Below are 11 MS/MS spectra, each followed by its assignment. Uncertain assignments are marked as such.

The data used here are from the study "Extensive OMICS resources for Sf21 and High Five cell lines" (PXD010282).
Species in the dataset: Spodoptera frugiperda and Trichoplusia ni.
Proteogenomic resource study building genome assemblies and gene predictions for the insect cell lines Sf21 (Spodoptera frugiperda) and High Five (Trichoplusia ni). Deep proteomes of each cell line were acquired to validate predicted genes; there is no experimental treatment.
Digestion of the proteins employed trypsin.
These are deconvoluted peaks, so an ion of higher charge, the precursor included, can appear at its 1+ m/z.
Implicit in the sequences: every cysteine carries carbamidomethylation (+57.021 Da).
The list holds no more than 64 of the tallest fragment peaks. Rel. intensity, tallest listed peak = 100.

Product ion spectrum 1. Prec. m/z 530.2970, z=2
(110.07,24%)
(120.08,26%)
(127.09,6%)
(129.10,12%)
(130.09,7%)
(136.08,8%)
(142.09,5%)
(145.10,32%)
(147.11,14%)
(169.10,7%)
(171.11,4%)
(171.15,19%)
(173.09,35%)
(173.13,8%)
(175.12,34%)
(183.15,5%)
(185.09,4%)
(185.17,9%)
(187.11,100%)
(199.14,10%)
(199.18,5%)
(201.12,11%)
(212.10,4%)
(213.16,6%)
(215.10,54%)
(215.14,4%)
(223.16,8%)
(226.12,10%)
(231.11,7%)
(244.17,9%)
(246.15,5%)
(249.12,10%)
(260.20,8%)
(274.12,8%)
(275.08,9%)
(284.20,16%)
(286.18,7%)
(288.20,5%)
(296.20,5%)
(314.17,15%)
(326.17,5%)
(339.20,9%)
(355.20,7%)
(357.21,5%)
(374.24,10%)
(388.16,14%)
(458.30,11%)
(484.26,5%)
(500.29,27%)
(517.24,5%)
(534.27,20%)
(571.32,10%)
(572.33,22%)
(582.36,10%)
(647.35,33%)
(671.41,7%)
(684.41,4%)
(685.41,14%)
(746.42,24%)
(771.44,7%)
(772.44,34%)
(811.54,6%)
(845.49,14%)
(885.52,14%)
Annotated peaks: 147.11 is y1+ +K; 260.20 is y2+ +L; 374.24 is y3+ +N; 534.27 is y4+ +C; 647.35 is y5+ +L; 746.42 is y6+ +V; 845.49 is y7+ +V; 215.10 is b2+ +DV; 314.17 is b3+ +V; 129.10 is y1-H2O+; 130.09 is y1-NH3+; 357.21 is y3-NH3+; 517.24 is y4-NH3+; 187.11 is a2+; 286.18 is a3+; 388.16 is internal LCN
Leading candidate: DVVVLCNLK
Probability correct: 0.99
Chemical formula: C46H82N12O14S
Matched intensity: 38%

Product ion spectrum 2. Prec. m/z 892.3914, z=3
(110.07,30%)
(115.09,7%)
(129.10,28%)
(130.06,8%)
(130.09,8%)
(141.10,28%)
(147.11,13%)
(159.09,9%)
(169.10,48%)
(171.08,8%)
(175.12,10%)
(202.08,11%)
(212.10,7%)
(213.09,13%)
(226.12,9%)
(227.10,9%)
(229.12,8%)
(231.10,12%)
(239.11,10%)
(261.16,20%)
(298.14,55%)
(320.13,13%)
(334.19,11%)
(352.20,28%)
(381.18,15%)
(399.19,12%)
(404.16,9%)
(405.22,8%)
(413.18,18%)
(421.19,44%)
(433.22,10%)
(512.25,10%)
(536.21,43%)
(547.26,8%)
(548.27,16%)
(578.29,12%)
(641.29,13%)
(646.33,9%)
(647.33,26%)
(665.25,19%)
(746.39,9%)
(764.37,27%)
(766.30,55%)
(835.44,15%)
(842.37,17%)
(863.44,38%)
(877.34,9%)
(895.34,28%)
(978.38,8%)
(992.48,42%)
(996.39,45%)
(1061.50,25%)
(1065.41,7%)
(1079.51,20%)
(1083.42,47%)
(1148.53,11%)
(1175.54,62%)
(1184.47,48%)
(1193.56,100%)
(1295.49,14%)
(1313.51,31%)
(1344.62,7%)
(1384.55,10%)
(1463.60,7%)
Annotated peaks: 147.11 is y1+ +K; 261.16 is y2+ +N; 421.19 is y3+ +C; 536.21 is y4+ +D; 665.25 is y5+ +E; 766.30 is y6+ +T; 895.34 is y7+ +E; 996.39 is y8+ +T; 1083.42 is y9+ +S; 1184.47 is y10+ +T; 1313.51 is y11+ +E; 1384.55 is y12+ +A; 352.20 is b3+ +LTH; 578.29 is b5+ +PE; 764.37 is b6+ +W; 863.44 is b7+ +V; 992.48 is b8+ +E; 1079.51 is b9+ +S; 1193.56 is b10+ +N; 129.10 is y1-H2O+; 130.09 is y1-NH3+; 404.16 is y3-NH3+; 877.34 is y7-H2O+; 978.38 is y8-H2O+; 1065.41 is y9-H2O+; 1463.60 is y13-H2O+; 334.19 is b3-H2O+; 1061.50 is b9-H2O+; 1175.54 is b10-H2O+; 1344.62 is b12-NH3+; 835.44 is a7+; 141.10 is internal PA-CO; 169.10 is internal PA; 202.08 is internal SN; 212.10 is internal NP; 213.09 is internal ET-H2O; 227.10 is internal PE; 229.12 is internal VE; 231.10 is internal ET; 298.14 is internal PAE; 399.19 is internal PAET; 413.18 is internal PEW; 641.29 is internal PEWVE; 110.07 is imm. H; 159.09 is imm. W
Leading candidate: LTHPEWVESNPAETSTETEDCNK selected as M+1
Probability correct: 0.99
Chemical formula: C111H168N30O45S
Matched intensity: 84%

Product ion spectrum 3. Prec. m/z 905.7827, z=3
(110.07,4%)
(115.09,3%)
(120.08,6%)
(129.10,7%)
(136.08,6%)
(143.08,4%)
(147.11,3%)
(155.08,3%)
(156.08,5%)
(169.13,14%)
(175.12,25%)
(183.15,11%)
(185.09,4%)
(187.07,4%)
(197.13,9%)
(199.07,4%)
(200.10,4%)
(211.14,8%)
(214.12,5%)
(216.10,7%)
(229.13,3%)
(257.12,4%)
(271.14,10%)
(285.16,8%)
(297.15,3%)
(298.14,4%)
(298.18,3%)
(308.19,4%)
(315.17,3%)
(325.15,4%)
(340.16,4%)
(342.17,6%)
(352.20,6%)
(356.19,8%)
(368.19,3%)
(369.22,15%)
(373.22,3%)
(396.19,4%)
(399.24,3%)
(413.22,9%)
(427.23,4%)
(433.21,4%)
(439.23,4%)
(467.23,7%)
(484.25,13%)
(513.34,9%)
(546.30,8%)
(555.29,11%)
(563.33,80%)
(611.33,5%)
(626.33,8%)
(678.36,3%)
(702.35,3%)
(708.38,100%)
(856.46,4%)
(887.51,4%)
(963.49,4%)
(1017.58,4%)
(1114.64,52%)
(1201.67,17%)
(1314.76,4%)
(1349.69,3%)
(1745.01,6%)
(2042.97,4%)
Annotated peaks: 175.12 is y1+ +R; 369.22 is y3+ +PP; 611.33 is y6+ +GGQ; 708.38 is y7+ +P; 1017.58 is y10+ +LPV; 1114.64 is y11+ +P; 1201.67 is y12+ +S; 1314.76 is y13+ +L; 143.08 is b2+ +AA; 271.14 is b3+ +Q; 413.22 is b5+ +AA; 484.25 is b6+ +A; 555.29 is b7+ +A; 626.33 is b8+ +A; 352.20 is y3-NH3+; 325.15 is b4-NH3+; 396.19 is b5-NH3+; 467.23 is b6-NH3+; 115.09 is a2+; 155.08 is internal PG; 169.13 is internal PV-CO; 183.15 is internal PL-CO; 185.09 is internal SP; 187.07 is internal EG; 197.13 is internal PV; 200.10 is internal AQ; 211.14 is internal PL; 214.12 is internal AAA; 285.16 is internal AAAA; 298.18 is internal LSP; 340.16 is internal PGGQ
Leading candidate: AAQAAAAASEGEADGELSPLPVPGGQPPR selected as M+1
Probability correct: 0.99
Chemical formula: C115H184N34O42
Matched intensity: 62%
From protein: cAMP-dependent protein kinase type I regulatory subunit isoform X1 (LOC118272709, A0A9R0D9C5)
Position in protein: 56-84

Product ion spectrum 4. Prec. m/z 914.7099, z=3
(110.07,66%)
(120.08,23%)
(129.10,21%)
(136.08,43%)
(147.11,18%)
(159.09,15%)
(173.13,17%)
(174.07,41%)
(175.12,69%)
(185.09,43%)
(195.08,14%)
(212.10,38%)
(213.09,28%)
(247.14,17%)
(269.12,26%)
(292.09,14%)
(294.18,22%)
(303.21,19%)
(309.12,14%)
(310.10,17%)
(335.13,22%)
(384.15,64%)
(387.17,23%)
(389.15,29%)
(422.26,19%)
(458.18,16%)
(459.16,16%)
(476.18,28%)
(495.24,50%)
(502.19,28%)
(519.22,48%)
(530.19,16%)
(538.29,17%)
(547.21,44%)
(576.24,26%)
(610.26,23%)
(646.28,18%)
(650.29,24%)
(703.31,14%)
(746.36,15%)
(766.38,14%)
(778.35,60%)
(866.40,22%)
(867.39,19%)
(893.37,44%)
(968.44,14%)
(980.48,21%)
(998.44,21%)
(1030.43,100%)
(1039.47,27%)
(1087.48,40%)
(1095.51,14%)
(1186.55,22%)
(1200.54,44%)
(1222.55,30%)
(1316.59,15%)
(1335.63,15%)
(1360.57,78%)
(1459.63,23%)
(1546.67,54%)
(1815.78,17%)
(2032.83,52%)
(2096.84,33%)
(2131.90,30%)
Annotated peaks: 175.12 is y1+ +R; 650.29 is y5+; 778.35 is y6+ +Q; 893.37 is y7+ +D; 1030.43 is y8+ +H; 1200.54 is y10+ +GI; 1360.57 is y11+ +C; 1459.63 is y12+ +V; 1546.67 is y13+ +S; 2096.84 is y17+; 213.09 is b2+ +DP; 384.15 is b4+ +NG; 547.21 is b5+ +Y; 646.28 is b6+ +V; 703.31 is b7+ +G; 576.24 is y4-NH3+; 1815.78 is y15-CH4SO+; 2032.83 is y17-CH4SO+; 2131.90 is y18-CH4SO+; 195.08 is b2-H2O+; 309.12 is b3-H2O+; 310.10 is b3-NH3+; 530.19 is b5-NH3+; 185.09 is a2+; 519.22 is a5+; 212.10 is internal PN; 269.12 is internal PNG; 335.13 is internal NGY; 110.07 is imm. H; 136.08 is imm. Y; 159.09 is imm. W
Leading candidate: DPNGYVGCM(+15.99)WSVCGIHDQGW(+31.99)AER
Probability correct: 0.70
Next best: DPNGYVGCMW(+15.99)SVCGIHDQGW(+31.99)AER (confidence 0.15)
From protein: Deoxyribodipyrimidine photo-lyase (LOC118282024, A0A9R0ETD8)
Position in protein: 504-526

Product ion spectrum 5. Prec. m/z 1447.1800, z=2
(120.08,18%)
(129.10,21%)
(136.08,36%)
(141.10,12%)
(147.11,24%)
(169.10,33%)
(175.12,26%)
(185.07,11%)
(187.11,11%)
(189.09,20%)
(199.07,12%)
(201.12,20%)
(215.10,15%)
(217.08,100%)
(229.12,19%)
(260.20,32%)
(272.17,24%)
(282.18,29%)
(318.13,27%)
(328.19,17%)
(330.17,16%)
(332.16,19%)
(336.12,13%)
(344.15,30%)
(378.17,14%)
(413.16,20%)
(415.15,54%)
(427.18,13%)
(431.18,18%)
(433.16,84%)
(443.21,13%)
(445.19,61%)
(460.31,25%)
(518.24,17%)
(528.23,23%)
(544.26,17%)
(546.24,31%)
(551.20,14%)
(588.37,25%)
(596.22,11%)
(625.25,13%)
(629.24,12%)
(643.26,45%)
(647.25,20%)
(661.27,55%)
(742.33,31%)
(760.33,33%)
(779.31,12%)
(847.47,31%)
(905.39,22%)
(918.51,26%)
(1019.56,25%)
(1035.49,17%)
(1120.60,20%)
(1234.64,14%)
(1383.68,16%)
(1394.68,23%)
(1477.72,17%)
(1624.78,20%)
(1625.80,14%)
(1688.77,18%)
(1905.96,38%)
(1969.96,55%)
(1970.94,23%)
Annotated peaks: 147.11 is y1+ +K; 260.20 is y2+ +I; 460.31 is y4+ +SI; 588.37 is y5+ +Q; 847.47 is y7+ +CV; 918.51 is y8+ +A; 1019.56 is y9+ +T; 1120.60 is y10+ +T; 1234.64 is y11+ +N; 1394.68 is y12+ +C; 1688.77 is y14+ +FM(+15.99); 1969.96 is y17+ +PAL; 217.08 is b2+ +SE; 318.13 is b3+ +T; 433.16 is b4+ +D; 546.24 is b5+ +I; 661.27 is b6+ +D; 760.33 is b7+ +V; 129.10 is y1-H2O+; 1477.72 is y13-CH4SO+; 1624.78 is y14-CH4SO+; 1905.96 is y17-CH4SO+; 199.07 is b2-H2O+; 415.15 is b4-H2O+; 528.23 is b5-H2O+; 643.26 is b6-H2O+; 742.33 is b7-H2O+; 905.39 is b8-H2O+; 189.09 is a2+; 518.24 is a5+; 141.10 is internal PA-CO; 169.10 is internal PA; 187.11 is internal DV-CO; 201.12 is internal SI; 215.10 is internal DV; 229.12 is internal DI; 282.18 is internal PAL; 328.19 is internal IDV; 330.17 is internal TDI; 332.16 is internal YPA; 344.15 is internal DID; 378.17 is internal DVY; 443.21 is internal DIDV; 445.19 is internal TDID; 120.08 is imm. F; 136.08 is imm. Y
Leading candidate: SETDIDVYPALFM(+15.99)CNTTACVQSIIK selected as M+1
Probability correct: 0.99
Chemical formula: C124H198N30O43S3
Matched intensity: 82%
From protein: Uncharacterized protein LOC118279006 (LOC118279006, A0A9R0F3W3)
Position in protein: 759-783

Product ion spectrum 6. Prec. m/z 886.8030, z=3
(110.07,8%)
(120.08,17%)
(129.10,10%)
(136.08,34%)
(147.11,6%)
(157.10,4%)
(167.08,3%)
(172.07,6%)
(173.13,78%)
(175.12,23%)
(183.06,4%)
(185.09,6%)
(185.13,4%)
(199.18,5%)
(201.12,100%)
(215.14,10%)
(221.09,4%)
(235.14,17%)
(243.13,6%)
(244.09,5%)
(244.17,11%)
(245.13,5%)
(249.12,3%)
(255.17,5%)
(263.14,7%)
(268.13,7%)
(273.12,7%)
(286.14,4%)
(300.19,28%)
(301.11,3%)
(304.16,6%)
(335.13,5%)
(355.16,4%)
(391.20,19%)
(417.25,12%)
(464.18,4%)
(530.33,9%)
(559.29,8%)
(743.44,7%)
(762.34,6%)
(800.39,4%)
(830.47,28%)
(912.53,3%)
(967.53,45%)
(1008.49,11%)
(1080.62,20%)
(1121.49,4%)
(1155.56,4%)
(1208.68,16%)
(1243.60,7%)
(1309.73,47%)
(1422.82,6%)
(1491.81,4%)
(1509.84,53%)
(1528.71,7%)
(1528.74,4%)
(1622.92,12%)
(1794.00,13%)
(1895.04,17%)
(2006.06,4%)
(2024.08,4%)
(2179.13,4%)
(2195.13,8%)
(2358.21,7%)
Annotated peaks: 175.12 is y1+ +R; 304.16 is y2+ +E; 417.25 is y3+ +L; 530.33 is y4+ +I; 743.44 is y6+ +NV; 830.47 is y7+ +S; 967.53 is y8+ +H; 1080.62 is y9+ +L; 1208.68 is y10+ +Q; 1309.73 is y11+ +T; 1422.82 is y12+ +I; 1509.84 is y13+ +S; 1622.92 is y14+ +I; 1794.00 is y16+ +GN; 1895.04 is y17+ +T; 2024.08 is y18+ +E; 2195.13 is y20+ +GN; 2358.21 is y21+ +Y; 201.12 is b2+ +TV; 300.19 is b3+ +V; 2006.06 is y18-H2O+; 173.13 is a2+; 172.07 is internal GN; 215.14 is internal IT; 221.09 is internal YG; 235.14 is internal VY-CO; 243.13 is internal LE; 244.09 is internal NE; 263.14 is internal VY; 273.12 is internal TGN; 301.11 is internal GNE; 335.13 is internal YGN; 464.18 is internal YGNE; 110.07 is imm. H; 136.08 is imm. Y
Leading candidate: TVVYGNETGNISITQLHSNVILER selected as M+1
Probability correct: 0.99
Chemical formula: C115H189N33O39
Matched intensity: 78%

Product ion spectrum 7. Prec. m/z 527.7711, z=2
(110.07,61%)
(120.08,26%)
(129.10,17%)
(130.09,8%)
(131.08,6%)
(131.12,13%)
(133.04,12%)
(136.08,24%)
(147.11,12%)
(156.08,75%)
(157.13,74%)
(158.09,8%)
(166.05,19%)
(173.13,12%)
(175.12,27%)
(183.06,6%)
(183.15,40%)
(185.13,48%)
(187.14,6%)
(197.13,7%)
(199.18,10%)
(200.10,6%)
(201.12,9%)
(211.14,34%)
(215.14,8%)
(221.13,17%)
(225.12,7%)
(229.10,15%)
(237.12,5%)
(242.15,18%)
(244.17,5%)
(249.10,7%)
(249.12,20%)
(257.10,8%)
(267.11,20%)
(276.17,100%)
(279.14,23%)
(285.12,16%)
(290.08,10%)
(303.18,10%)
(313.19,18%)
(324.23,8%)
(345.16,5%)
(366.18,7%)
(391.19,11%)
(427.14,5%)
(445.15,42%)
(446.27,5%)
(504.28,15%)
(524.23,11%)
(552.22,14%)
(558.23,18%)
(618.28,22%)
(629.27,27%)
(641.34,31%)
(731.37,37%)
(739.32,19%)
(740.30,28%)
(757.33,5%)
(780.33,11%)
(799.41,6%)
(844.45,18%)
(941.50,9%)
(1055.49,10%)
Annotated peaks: 156.08 is y1+ +H; 285.12 is y2+ +E; 445.15 is y3+ +C; 558.23 is y4+ +I; 629.27 is y5+ +A; 757.33 is y6+ +Q; 185.13 is b2+ +AL; 267.11 is y2-H2O+; 427.14 is y3-H2O+; 739.32 is y6-H2O+; 740.30 is y6-NH3+; 157.13 is a2+; 313.19 is internal IQA; 345.16 is internal AIC; 110.07 is imm. H; 133.04 is imm. C(cam)
Leading candidate: ALIQAICEH
Probability correct: 0.99
Chemical formula: C45H75N13O14S
Matched intensity: 39%

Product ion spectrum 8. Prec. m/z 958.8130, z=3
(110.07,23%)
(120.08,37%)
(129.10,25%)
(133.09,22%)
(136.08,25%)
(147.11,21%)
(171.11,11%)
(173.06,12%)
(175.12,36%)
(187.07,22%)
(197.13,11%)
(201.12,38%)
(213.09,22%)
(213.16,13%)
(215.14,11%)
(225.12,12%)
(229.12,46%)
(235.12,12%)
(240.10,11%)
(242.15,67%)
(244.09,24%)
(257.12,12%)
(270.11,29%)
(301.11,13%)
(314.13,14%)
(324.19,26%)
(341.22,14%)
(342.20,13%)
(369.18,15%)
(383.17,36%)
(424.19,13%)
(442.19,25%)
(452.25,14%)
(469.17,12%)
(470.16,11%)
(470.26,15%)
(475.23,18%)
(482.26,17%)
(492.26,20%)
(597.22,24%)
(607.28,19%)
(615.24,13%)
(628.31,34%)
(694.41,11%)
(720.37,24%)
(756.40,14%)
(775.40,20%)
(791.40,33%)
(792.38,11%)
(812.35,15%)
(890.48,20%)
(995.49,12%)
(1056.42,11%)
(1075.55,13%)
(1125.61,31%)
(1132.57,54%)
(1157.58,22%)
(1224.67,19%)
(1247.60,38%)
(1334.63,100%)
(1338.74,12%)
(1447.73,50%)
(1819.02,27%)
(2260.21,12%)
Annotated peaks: 628.31 is y5+; 756.40 is y6+ +K; 1125.61 is y9+ +LQQ; 1224.67 is y10+ +V; 1819.02 is y16+; 2260.21 is y20+; 187.07 is b2+ +GE; 244.09 is b3+ +G; 615.24 is b6+ +DQQ; 1056.42 is b10+; 257.12 is y4-H2O++; 995.49 is y8-NH3+; 469.17 is b5-H2O+; 470.16 is b5-NH3+; 597.22 is b6-H2O+; 270.11 is internal PGD; 301.11 is internal GDQ; 314.13 is internal PDT; 341.22 is internal VLQ; 369.18 is internal PGDV; 442.19 is internal QPDT; 110.07 is imm. H; 120.08 is imm. F
Leading candidate: GEGDQQPDTQPGDVIIVLQQKPHDIF
Probability correct: 0.90
Chemical formula: C126H196N34O43
Matched intensity: 31%

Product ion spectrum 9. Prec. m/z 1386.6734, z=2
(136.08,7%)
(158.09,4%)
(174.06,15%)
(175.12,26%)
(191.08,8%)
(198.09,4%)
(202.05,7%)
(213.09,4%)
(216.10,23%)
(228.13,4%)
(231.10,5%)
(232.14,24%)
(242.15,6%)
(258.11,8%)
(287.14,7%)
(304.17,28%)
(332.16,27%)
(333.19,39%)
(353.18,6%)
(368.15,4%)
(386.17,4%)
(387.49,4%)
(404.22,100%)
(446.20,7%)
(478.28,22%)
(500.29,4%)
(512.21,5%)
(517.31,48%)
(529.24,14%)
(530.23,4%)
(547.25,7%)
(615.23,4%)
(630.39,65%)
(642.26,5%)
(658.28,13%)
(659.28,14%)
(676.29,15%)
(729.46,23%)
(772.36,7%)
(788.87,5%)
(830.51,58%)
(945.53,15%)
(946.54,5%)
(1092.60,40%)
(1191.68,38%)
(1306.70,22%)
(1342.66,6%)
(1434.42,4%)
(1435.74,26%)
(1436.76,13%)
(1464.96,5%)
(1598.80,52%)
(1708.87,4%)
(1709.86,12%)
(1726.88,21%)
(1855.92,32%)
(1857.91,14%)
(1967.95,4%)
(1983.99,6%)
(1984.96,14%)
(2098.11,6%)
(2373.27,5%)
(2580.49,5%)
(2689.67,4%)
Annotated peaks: 175.12 is y1+ +R; 232.14 is y2+ +G; 333.19 is y3+ +T; 404.22 is y4+ +A; 517.31 is y5+ +L; 630.39 is y6+ +L; 729.46 is y7+ +V; 830.51 is y8+ +T; 945.53 is y9+ +D; 1092.60 is y10+ +F; 1191.68 is y11+ +V; 1306.70 is y12+ +D; 1435.74 is y13+ +E; 1598.80 is y14+ +Y; 1726.88 is y15+ +Q; 1855.92 is y16+ +E; 1983.99 is y17+ +Q; 332.16 is b2+ +W(+31.99)L; 446.20 is b3+ +N; 547.25 is b4+ +T; 676.29 is b5+ +E; 158.09 is y1-NH3+; 500.29 is y5-NH3+; 1708.87 is y15-H2O+; 1709.86 is y15-NH3+; 529.24 is b4-H2O+; 530.23 is b4-NH3+; 658.28 is b5-H2O+; 659.28 is b5-NH3+; 772.36 is b6-NH3+; 191.08 is a1+; 304.17 is a2+; 198.09 is internal NT-H2O; 213.09 is internal TE-H2O; 216.10 is internal NT; 228.13 is internal LN; 231.10 is internal TE; 242.15 is internal LQ; 258.11 is internal QE; 136.08 is imm. Y
Leading candidate: W(+31.99)LNTELQEQYEDVFDTVLLATGR
Probability correct: 0.90
Chemical formula: C123H186N30O43
Matched intensity: 83%

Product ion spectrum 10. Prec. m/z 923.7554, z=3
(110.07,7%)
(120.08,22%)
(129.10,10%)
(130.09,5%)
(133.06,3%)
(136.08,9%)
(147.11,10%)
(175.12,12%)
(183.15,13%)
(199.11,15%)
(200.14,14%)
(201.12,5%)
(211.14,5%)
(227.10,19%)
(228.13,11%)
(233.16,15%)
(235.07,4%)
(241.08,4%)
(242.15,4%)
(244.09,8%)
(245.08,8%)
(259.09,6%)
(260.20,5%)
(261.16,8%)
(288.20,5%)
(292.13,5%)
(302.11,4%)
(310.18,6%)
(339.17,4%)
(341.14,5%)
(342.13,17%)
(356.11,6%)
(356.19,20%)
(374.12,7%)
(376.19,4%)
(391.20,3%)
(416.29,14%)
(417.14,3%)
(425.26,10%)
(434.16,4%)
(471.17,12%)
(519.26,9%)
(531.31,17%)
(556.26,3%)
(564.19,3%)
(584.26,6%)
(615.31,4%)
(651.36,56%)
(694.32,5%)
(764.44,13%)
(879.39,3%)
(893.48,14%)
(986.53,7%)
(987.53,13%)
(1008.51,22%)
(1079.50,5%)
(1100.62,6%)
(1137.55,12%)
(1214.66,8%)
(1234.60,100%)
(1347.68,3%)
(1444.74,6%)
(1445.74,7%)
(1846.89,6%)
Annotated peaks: 175.12 is y1+ +R; 288.20 is y2+ +L; 425.26 is y3+ +H; 651.36 is y5+ +PE; 764.44 is y6+ +L; 893.48 is y7+ +E; 1008.51 is y8+ +D; 1137.55 is y9+ +E; 1234.60 is y10+ +P; 1347.68 is y11+ +L; 1444.74 is y12+ +P; 261.16 is b2+ +LF; 376.19 is b3+ +D; 694.32 is b5+ +QW(+3.99); 233.16 is a2+; 183.15 is internal PL-CO; 199.11 is internal EP-CO; 211.14 is internal PL; 227.10 is internal EP; 241.08 is internal EE-H2O; 244.09 is internal DQ; 245.08 is internal ED; 259.09 is internal EE; 342.13 is internal PED; 356.11 is internal EED-H2O; 374.12 is internal EED; 434.16 is internal DQW(+3.99); 471.17 is internal DEEP; 564.19 is internal W(+3.99)EED; 584.26 is internal PEDEL; 110.07 is imm. H; 120.08 is imm. F; 1445.74 is y12+ iso1
Leading candidate: LFDQW(+3.99)EEDEEPLPEDELPEHLR
Probability correct: 0.85
Chemical formula: C122H177N29O45
Matched intensity: 67%

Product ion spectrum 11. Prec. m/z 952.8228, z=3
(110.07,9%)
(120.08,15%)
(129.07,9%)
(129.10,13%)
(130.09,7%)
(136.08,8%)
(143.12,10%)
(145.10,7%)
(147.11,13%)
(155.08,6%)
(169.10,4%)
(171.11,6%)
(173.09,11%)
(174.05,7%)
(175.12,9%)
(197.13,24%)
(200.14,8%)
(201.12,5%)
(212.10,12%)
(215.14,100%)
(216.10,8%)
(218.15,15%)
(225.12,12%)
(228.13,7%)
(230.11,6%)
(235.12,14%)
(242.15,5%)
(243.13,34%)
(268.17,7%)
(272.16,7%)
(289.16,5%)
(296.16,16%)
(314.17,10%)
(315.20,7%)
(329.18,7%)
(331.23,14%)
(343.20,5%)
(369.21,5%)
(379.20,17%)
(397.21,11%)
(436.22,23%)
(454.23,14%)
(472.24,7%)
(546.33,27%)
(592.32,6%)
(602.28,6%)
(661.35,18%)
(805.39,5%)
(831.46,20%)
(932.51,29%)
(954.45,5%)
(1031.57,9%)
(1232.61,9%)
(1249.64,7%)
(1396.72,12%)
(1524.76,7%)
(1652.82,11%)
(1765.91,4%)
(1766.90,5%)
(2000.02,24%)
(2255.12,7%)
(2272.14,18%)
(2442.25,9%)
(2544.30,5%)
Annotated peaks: 147.11 is y1+ +K; 218.15 is y2+ +A; 331.23 is y3+ +L; 546.33 is y5+ +SQ; 661.35 is y6+ +D; 831.46 is y8+ +GI; 932.51 is y9+ +T; 1031.57 is y10+ +V; 1249.64 is y11+ +W(+31.99); 1396.72 is y12+ +F; 1524.76 is y13+ +Q; 1652.82 is y14+ +Q; 1765.91 is y15+ +L; 2000.02 is y17+ +PH; 2272.14 is y20+ +ANS; 2442.25 is y22+ +GI; 243.13 is b2+ +EI; 314.17 is b3+ +A; 472.24 is b5+ +TG; 129.10 is y1-H2O+; 130.09 is y1-NH3+; 200.14 is y2-H2O+; 201.12 is y2-NH3+; 1232.61 is y11-NH3+; 2255.12 is y20-NH3+; 225.12 is b2-H2O+; 296.16 is b3-H2O+; 397.21 is b4-H2O+; 454.23 is b5-H2O+; 215.14 is a2+; 143.12 is internal GI-CO; 145.10 is internal AT-CO; 155.08 is internal AT-H2O; 171.11 is internal GI; 173.09 is internal AT; 212.10 is internal ATG-H2O; 216.10 is internal SQ; 230.11 is internal ATG; 235.12 is internal PH; 242.15 is internal LQ; 272.16 is internal TGI; 329.18 is internal SQL; 343.20 is internal IATG; 110.07 is imm. H; 120.08 is imm. F; 1766.90 is y15+ iso1
Leading candidate: EIATGIANSPHLQQFW(+31.99)VTGIDSQLAK
Probability correct: 0.90
Chemical formula: C127H198N34O41
Matched intensity: 80%
From protein: Myb-binding protein 1A-like protein (LOC118275201, A0A9R0DDA7)
Position in protein: 257-282